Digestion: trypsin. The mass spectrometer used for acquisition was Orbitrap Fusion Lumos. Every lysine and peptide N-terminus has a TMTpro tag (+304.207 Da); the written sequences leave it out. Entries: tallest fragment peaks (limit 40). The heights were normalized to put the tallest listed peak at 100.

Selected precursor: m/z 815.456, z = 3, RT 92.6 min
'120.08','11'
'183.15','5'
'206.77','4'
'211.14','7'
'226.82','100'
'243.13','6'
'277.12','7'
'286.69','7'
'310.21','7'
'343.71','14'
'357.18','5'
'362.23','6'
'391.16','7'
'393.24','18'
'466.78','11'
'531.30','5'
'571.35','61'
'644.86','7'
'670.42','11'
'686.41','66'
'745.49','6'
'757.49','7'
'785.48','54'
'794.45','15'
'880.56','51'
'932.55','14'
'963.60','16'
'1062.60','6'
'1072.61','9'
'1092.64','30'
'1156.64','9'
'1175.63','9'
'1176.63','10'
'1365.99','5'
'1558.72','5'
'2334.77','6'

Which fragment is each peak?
[(571.35, "y5"), (670.42, "y6 +V"), (880.56, "y8 +PL"), (1156.64, "y10 +EM(+15.99)"), (362.23, "b1 +G"), (686.41, "b4 +PLN"), (785.48, "b5 +V"), (932.55, "b6 +F"), (1175.63, "b8 +EN"), (963.60, "y9-CH4SO"), (1092.64, "y10-CH4SO"), (757.49, "a5"), (183.15, "PL-CO internal"), (211.14, "PL internal"), (243.13, "IE internal"), (277.12, "FE internal"), (310.21, "PLV internal"), (357.18, "ENI internal"), (391.16, "FEN internal"), (120.08, "imm F"), (1176.63, "b8 iso1")]

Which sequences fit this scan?
  GPLNVFENIEM(+15.99)PLVPVLSR (confidence 0.99)

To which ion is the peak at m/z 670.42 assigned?
That peak, m/z 670.42, is y6: the last 6 residues (VPVLSR), charge 1+.

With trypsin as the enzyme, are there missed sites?
No, none.